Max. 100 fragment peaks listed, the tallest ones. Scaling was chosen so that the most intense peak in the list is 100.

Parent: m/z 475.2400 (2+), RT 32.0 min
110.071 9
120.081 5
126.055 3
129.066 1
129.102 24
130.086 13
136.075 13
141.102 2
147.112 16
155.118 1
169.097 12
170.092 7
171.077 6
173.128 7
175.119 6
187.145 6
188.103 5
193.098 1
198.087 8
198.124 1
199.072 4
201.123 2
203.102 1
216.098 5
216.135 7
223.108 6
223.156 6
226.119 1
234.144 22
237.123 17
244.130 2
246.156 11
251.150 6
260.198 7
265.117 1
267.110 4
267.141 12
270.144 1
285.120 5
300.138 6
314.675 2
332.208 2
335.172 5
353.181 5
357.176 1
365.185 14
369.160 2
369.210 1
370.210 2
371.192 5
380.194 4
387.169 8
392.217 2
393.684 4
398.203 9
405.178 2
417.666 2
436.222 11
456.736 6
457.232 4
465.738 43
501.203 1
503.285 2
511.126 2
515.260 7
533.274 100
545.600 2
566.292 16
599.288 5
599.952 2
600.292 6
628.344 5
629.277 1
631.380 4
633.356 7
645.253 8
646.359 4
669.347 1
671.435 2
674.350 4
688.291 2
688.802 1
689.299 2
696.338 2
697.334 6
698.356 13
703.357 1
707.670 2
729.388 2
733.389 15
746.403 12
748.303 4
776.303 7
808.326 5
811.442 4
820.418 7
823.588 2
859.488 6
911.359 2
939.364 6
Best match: QSSLPAMSK selected as M+1 [0.90]
Formula: C39H69N11O14S
Cleavages seen: 8 of 8
Organism: Homo sapiens
Observed mass: 948.465 Da (M+1 peak)
Ions assigned: 147.11 -> y(1), 234.14 -> y(2), 365.19 -> y(3), 436.22 -> y(4), 533.27 -> y(5), 267.14 -> y(5)++, 646.36 -> y(6), 733.39 -> y(7), 820.42 -> y(8), 216.10 -> b(2), 129.10 -> y(1)-H2O, 130.09 -> y(1)-NH3, 216.14 -> y(2)-H2O, 515.26 -> y(5)-H2O, 628.34 -> y(6)-H2O, 314.68 -> y(6)-H2O++, 198.09 -> b(2)-H2O, 199.07 -> b(2)-NH3, 285.12 -> b(3)-H2O, 398.20 -> b(4)-H2O, 566.29 -> b(6)-H2O, 697.33 -> b(7)-H2O, 188.10 -> a(2), 465.74 -> precursor-H2O++, 141.10 -> int PA-CO, 169.10 -> int PA, 173.13 -> int SL-CO, 201.12 -> int SL, 300.14 -> int PAM, 369.21 -> int SLPA, 387.17 -> int PAMS

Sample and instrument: The sample was sourced from Homo sapiens. Peptides were generated by digestion with trypsin. Fragmentation type: HCD.